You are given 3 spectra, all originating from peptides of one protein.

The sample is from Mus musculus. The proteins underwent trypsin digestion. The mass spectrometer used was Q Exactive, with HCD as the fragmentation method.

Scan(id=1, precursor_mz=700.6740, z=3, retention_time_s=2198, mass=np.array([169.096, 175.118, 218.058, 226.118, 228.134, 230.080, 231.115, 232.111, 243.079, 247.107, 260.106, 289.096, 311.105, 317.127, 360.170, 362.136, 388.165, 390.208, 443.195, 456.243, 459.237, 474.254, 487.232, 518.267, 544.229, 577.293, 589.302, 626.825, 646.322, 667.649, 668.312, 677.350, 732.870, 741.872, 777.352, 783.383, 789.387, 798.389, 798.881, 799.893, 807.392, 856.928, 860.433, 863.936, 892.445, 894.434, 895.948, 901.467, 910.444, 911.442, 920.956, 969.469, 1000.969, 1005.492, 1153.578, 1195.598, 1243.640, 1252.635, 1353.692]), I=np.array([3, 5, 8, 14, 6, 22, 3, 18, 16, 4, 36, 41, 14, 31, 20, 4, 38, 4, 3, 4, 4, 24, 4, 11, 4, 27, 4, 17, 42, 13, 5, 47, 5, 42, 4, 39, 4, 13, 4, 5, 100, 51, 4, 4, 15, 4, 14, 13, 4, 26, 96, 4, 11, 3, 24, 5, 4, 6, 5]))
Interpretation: VC[+57.0215]GAVMETVK[+114.0429]QHGAGAGGTR
Reliability: very strong
Not ruled out: none
Peak identities: 175.118 -> y1, 218.058 -> internal C[+57.0215]G, 228.134 -> internal GAV, 231.115 -> internal VM, 232.111 -> a2, 260.106 -> b2, 289.096 -> internal C[+57.0215]GA, 317.127 -> b3, 360.170 -> a4, 362.136 -> internal MET, 388.165 -> b4, 390.208 -> y4, 459.237 -> a5, 487.232 -> b5, 518.267 -> y6, 577.293 -> y11++, 589.302 -> y7, 626.825 -> y12++, 646.322 -> y8, 667.649 -> y19+++, 677.350 -> y13++, 732.870 -> y14-H2O++, 741.872 -> y14++, 783.383 -> y9, 798.389 -> y15-H2O++, 798.881 -> y15-NH3++, 807.392 -> y15++, 856.928 -> y16++, 892.445 -> y17++, 911.442 -> y10, 920.956 -> y18++, 1000.969 -> y19++, 1153.578 -> y11, 1252.635 -> y12, 1353.692 -> y13

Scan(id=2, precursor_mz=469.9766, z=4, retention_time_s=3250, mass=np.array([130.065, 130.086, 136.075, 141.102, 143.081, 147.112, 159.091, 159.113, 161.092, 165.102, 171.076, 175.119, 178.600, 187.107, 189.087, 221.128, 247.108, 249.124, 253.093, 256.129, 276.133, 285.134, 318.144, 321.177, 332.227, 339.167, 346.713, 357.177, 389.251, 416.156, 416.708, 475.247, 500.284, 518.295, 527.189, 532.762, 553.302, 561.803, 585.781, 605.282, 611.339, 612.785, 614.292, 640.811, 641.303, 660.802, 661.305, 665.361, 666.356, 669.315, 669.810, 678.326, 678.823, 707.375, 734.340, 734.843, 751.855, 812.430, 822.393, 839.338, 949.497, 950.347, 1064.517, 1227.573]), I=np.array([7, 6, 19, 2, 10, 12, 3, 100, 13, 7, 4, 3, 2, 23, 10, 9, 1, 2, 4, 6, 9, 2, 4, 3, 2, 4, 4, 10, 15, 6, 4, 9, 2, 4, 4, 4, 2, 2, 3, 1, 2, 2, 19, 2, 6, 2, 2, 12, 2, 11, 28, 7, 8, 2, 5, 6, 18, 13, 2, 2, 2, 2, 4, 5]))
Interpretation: SVSTFQYDHFFEK[+114.0429]K
Reliability: very strong
Not ruled out: none
Peak identities: 130.086 -> y1-NH3, 136.075 -> imm Y, 147.112 -> y1, 159.113 -> a2, 161.092 -> internal ST-CO, 171.076 -> internal ST-H2O, 187.107 -> b2, 189.087 -> internal ST, 221.128 -> internal TF-CO, 249.124 -> internal TF, 253.093 -> internal DH, 256.129 -> b3-H2O, 276.133 -> internal FQ, 285.134 -> internal HF, 357.177 -> b4-H2O, 389.251 -> y2, 416.156 -> internal YDH, 475.247 -> y6++, 500.284 -> y3-H2O, 518.295 -> y3, 532.762 -> y7++, 605.282 -> y8-H2O++, 614.292 -> y8++, 665.361 -> y4, 669.315 -> y9-H2O++, 669.810 -> y9-NH3++, 678.326 -> y9++, 678.823 -> y9++ iso1, 751.855 -> y10++, 812.430 -> y5, 949.497 -> y6, 1064.517 -> y7, 1227.573 -> y8

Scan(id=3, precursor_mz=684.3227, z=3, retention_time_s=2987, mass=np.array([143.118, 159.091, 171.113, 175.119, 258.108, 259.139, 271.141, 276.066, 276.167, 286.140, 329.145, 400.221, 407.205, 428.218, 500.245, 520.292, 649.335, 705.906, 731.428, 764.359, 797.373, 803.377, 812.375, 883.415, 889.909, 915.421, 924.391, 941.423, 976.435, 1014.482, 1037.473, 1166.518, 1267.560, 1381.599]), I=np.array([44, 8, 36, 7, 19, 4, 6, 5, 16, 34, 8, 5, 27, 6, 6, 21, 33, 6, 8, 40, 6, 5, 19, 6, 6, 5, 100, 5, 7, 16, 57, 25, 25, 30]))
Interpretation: VADAAK[+114.0429]NTEIC[+57.0215]DELMTR
Reliability: very strong
Not ruled out: none
Peak identities: 143.118 -> a2, 171.113 -> b2, 175.119 -> y1, 258.108 -> internal ADA, 259.139 -> y2-NH3, 276.066 -> internal C[+57.0215]D, 276.167 -> y2, 286.140 -> b3, 329.145 -> internal ADAA, 400.221 -> a5, 407.205 -> y3, 428.218 -> b5, 500.245 -> internal DAAK[+114.0429], 520.292 -> y4, 649.335 -> y5, 764.359 -> y6, 803.377 -> y12-H2O++, 812.375 -> y12++, 883.415 -> y14++, 924.391 -> y7, 976.435 -> y16++, 1014.482 -> b9, 1037.473 -> y8, 1166.518 -> y9, 1267.560 -> y10, 1381.599 -> y11

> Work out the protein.
5-aminolevulinate synthase, non-specific, mitochondrial (Alas1, Q8VC19).

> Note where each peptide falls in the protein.
SVSTFQYDHFFEKK (195-208), VCGAVMETVKQHGAGAGGTR (264-283), VADAAKNTEICDELMTR (536-552).

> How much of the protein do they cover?
Coverage by residue: 51 of 642 (8%).